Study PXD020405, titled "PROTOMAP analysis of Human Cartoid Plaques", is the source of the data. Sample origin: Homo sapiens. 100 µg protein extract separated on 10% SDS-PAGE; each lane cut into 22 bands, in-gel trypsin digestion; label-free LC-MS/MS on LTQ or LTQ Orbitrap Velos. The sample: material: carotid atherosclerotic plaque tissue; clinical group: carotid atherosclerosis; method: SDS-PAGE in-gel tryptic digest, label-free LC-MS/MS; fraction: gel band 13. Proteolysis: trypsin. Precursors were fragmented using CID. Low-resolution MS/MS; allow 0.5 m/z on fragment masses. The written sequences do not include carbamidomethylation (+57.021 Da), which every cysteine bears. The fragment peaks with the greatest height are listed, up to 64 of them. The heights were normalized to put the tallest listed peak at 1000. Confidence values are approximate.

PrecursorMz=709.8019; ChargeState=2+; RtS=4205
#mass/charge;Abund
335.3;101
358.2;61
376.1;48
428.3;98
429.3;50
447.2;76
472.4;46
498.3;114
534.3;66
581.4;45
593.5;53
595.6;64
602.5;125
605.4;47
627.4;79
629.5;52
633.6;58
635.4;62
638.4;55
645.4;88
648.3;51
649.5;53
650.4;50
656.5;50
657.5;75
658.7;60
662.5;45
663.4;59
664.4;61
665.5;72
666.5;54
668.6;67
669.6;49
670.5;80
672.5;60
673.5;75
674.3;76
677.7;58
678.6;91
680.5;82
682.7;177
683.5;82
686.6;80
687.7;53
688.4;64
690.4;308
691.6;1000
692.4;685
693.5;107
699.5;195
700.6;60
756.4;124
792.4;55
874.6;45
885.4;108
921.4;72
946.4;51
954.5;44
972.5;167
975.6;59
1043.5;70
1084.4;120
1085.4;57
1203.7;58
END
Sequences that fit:
* [Formyl]-SLM[Oxidation]ASEEEYSTK (tentative, 50%)
* S[Formyl]LM[Oxidation]ASEEEYSTK (speculative, 35%)
Measured neutral mass: 1417.589 Da
Fragment ions, assuming the first: 335.3 y3, 498.3 y4, 627.4 y5, 756.4 y6, 885.4 y7, 972.5 y8, 1043.5 y9, 376.1 b3, 447.2 b4, 534.3 b5, 663.4 b6, 792.4 b7, 921.4 b8, 1084.4 b9, 954.5 y8-H2O, 358.2 b3-H2O, 645.4 b6-H2O, 635.4 a6, 1085.4 b9 13C